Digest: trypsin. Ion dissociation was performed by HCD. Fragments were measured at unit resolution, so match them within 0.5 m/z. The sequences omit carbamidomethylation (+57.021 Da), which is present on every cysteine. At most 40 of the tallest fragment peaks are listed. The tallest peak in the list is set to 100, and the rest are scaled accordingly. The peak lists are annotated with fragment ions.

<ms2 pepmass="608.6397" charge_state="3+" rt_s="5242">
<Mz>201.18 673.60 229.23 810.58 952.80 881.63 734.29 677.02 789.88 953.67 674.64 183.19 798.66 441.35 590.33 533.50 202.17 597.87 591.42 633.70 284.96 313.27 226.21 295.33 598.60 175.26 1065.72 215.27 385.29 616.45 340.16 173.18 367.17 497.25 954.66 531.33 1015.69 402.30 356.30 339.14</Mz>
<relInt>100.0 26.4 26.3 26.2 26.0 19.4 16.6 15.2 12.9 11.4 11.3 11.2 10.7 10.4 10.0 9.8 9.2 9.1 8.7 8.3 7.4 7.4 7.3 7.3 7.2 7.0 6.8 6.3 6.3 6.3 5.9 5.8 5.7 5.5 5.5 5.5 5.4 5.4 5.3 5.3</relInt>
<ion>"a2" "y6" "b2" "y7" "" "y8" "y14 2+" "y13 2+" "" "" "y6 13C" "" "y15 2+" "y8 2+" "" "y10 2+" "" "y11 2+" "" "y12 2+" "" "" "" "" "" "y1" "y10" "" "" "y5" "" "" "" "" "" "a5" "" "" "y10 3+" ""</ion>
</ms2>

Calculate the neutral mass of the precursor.
A neutral mass of 1822.897 Da follows from (m/z − 1.00728) × 3.

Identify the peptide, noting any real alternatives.
DLENSAELAAHGWALAR
ID confidence: almost certain, 99%
Close rivals: none found